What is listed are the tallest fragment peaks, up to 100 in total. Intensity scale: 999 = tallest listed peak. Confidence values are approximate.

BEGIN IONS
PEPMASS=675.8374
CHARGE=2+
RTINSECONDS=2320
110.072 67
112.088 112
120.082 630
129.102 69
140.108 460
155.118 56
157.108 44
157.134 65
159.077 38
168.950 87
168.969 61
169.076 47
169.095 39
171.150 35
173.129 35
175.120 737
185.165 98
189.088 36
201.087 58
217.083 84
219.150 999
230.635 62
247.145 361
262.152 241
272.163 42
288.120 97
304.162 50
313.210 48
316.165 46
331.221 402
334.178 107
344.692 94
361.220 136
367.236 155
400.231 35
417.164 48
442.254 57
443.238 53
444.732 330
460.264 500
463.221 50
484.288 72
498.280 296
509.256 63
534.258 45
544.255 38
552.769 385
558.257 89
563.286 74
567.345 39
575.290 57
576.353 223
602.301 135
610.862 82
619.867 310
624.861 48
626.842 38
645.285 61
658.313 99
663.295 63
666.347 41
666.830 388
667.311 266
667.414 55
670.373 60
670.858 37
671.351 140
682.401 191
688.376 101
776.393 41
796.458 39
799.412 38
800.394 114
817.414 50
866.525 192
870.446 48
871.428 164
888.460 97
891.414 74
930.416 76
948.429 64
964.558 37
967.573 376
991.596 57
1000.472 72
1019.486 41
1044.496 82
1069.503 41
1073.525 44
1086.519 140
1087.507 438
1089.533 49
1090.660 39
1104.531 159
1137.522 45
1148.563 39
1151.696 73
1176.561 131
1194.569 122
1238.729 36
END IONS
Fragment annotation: 219.150 [a2], 175.120 [y1], 120.082 [immonium F], 460.264 [y3], 1087.507 [y9-NH3], 331.221 [y2], 666.830 [precursor-H2O²⁺], 552.769 [y9²⁺], 247.145 [b2], 444.732 [y7²⁺], 871.428 [y7-NH3], 1104.531 [y9], 1086.519 [y9-H2O], 671.351 [y5-NH3], 602.301 [y10²⁺], 1176.561 [b10], 800.394 [y6-NH3], 112.088 [immonium R-NH3], 334.178 [b3], 688.376 [y5], 888.460 [y7], 288.120 [internal SEA], 344.692 [y5²⁺], 217.083 [internal SE], 891.414 [b8], 1000.472 [y8-NH3], 509.256 [y8²⁺], 663.295 [b6], 645.285 [b6-H2O], 201.087 [internal EA], 442.254 [y3-H2O], 575.290 [y4], 443.238 [y3-NH3], 817.414 [y6], 463.221 [b4], 870.446 [y7-H2O], 417.164 [internal SEAE], 313.210 [y2-H2O], 316.165 [b3-H2O], 534.258 [b5], 157.108 [y1-H2O], 1148.563 [a10], 799.412 [y6-H2O], 544.255 [y9-NH3²⁺], 189.088 [internal SE-CO]
Peptide: FVSEAELDERR 0.99
Formula: C57H91N17O21
Theoretical neutral mass: 1349.6575 Da
Mass error: +2.0 ppm
Bonds covered: 10 of 10
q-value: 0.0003
Protein: PSME3-interacting protein (PSME3IP1, Q9GZU8)

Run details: Taxon: Homo sapiens. Conditions of this sample: strain: U2OS; material: cells (histone gel bands from total extract). Enzyme: trypsin. Instrument used: Q Exactive HF. Fragmentation used: HCD.